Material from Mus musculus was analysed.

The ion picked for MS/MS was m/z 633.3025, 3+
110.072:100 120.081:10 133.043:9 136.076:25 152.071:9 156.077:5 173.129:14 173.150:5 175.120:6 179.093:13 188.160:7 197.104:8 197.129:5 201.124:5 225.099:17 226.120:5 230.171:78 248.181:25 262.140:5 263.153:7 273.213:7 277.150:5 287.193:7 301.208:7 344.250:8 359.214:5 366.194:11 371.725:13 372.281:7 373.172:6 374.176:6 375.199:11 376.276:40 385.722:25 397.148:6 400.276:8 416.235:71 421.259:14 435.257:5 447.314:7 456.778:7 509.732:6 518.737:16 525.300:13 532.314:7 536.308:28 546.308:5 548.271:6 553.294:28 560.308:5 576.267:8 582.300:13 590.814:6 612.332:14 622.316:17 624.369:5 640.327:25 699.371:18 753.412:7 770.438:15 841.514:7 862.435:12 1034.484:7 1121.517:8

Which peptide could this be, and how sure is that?
[TMT6plex]-AN[Deamidated]HSHSGDYYC[Carbamidomethyl]K[TMT6plex] (prob. 99%)

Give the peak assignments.
ion	m/z
y1	376.28
y2	536.31
y3	699.37
y4	862.44
y6	1034.48
y7	1121.52
b1	301.21
b2	416.24
b3	553.29
b3²⁺	277.15
b4	640.33
b8²⁺	518.74
b4-H2O	622.32
b8-H2O²⁺	509.73
a1	273.21
a3	525.30
a4	612.33
int HS-CO	197.10
int HS	225.10
int HSGD	397.15
imm H	110.07
imm C(cam)	133.04
imm Y	136.08
intact tag	230.17

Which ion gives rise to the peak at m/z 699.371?
The ion y3 gives the peak at m/z 699.371; it corresponds to the last 3 residues (YCK), charge 1+.